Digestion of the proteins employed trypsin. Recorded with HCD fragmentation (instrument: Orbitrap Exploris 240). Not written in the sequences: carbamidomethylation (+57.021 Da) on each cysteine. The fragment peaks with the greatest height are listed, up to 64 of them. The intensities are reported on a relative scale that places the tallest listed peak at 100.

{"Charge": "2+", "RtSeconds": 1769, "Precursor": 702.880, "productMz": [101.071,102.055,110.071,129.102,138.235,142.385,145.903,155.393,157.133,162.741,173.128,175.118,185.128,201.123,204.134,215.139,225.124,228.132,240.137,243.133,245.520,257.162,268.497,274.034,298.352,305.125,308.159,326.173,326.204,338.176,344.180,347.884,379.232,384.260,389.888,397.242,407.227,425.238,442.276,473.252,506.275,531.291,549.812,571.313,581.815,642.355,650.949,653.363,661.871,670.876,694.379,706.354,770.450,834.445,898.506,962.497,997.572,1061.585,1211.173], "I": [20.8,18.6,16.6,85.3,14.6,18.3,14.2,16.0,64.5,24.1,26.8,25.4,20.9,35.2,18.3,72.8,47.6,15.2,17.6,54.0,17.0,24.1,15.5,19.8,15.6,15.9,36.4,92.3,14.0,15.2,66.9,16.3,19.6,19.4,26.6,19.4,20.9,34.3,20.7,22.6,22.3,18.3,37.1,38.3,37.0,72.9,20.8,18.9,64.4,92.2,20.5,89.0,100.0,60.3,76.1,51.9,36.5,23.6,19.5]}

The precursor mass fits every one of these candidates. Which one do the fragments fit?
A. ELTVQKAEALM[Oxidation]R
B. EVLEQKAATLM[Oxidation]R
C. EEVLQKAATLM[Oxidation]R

It is A, ELTVQKAEALM[Oxidation]R.

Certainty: 99%
Peak identities: 101.07 = imm(Q) | 102.06 = a1 | 157.13 = internal-AL-CO | 173.13 = internal-TV-CO | 175.12 = y1 | 185.13 = internal-AL | 201.12 = internal-TV | 215.14 = a2 | 225.12 = b2-H2O | 228.13 = internal-VQ | 243.13 = b2 | 257.16 = internal-QK | 305.13 = y2-NH3 | 326.17 = b3-H2O | 344.18 = b3 | 425.24 = b4-H2O | 442.28 = y4-CH4SO | 473.25 = y8-NH3++ | 506.28 = y4 | 531.29 = y9++ | 549.81 = y10-CH4SO++ | 571.31 = b5 | 581.82 = y10++ | 642.36 = y6-CH4SO | 670.88 = precursor-CH4SO++ | 706.35 = y6 | 770.45 = b7 | 834.45 = y7 | 898.51 = y8-CH4SO | 962.50 = y8 | 997.57 = y9-CH4SO | 1061.59 = y9